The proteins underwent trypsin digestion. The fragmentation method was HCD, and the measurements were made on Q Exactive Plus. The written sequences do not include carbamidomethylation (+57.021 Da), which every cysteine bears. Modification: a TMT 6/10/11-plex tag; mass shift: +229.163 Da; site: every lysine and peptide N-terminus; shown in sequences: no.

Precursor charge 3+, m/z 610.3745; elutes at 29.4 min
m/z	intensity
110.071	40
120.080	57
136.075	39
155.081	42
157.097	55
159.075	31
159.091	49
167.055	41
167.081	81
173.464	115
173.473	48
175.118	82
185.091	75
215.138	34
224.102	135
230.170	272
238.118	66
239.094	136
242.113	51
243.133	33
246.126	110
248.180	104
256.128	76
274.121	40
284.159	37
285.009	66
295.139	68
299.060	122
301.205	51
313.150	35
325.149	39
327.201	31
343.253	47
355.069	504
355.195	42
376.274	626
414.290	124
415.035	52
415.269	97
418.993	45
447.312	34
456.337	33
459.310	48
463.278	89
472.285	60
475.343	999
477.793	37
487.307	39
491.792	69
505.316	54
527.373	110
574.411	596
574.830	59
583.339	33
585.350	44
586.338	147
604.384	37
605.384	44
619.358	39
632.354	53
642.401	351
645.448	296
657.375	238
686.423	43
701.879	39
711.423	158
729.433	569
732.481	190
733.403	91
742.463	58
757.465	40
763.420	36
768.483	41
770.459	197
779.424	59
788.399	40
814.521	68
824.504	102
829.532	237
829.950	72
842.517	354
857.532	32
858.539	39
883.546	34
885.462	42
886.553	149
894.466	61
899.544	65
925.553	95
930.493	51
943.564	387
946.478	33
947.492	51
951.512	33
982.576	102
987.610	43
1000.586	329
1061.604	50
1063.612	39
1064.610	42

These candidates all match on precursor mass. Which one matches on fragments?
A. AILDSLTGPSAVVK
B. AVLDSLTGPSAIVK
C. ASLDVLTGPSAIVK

Answer A: AILDSLTGPSAVVK. Matches among the b and y ions: 17 for A, 3 for B and 3 for C.

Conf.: secure
Interpreted peaks: 155.081: internal GP, 157.097: internal PS-CO, 159.075: internal TG, 167.081: internal PS-H2O, 185.091: internal PS, 215.138: internal LT, 224.102: internal GPS-H2O, 230.170: whole tag, 238.118: internal TGP-H2O, 242.113: internal GPS, 256.128: internal TGP, 301.205: b1, 313.150: internal GPSA, 355.195: internal PSAV, 376.274: y1, 414.290: b2, 415.269: y6^2, 475.343: y2, 527.373: b3, 574.411: y3, 642.401: b4, 645.448: y4, 711.423: b5-H2O, 729.433: b5, 732.481: y5, 814.521: a6, 824.504: b6-H2O, 829.532: y6, 842.517: b6, 886.553: y7, 925.553: b7-H2O, 943.564: b7, 982.576: b8-H2O, 987.610: y8, 1000.586: b8